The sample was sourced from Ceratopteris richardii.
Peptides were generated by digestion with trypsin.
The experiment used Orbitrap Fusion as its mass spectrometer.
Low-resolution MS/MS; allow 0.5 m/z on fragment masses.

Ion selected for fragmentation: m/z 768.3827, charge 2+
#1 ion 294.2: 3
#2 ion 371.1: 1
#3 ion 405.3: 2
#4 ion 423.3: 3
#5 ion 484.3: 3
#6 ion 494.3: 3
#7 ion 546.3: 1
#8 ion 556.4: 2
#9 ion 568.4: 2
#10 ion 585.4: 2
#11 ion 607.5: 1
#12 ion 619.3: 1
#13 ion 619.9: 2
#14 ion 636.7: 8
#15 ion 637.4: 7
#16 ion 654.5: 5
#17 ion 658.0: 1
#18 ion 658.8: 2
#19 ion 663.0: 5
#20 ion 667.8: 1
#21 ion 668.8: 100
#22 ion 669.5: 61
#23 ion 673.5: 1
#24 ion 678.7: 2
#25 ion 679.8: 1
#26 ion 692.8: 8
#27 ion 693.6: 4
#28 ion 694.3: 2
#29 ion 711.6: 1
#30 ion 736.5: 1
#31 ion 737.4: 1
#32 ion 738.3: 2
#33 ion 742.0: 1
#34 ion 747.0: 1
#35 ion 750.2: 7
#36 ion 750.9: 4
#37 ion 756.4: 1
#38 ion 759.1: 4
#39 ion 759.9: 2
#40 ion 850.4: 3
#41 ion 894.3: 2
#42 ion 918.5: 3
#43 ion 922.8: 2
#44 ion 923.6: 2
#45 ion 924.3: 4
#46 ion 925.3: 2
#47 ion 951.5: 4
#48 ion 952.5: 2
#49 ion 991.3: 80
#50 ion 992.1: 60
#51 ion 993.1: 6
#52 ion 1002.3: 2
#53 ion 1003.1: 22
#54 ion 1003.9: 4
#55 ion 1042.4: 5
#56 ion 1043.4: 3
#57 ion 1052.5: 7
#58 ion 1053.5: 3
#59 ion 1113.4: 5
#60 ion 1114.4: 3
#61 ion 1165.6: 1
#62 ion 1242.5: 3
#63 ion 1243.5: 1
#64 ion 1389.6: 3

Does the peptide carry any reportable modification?
Yes. Mods: acetylation on the N-terminus.

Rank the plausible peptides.
(ac)-AEQLTTDQIAEFK, 99%

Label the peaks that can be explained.
y2	294.2
y3	423.3
y4	494.3
y7	850.4
y8	951.5
y9	1052.5
b4	484.3
b5	585.4
b9	1042.4
b10	1113.4
b11	1242.5
b12	1389.6
y8 iso1	952.5
b9 iso1	1043.4
y9 iso1	1053.5
b10 iso1	1114.4
b11 iso1	1243.5

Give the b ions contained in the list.
b4, b5, b9, b10, b11 and b12.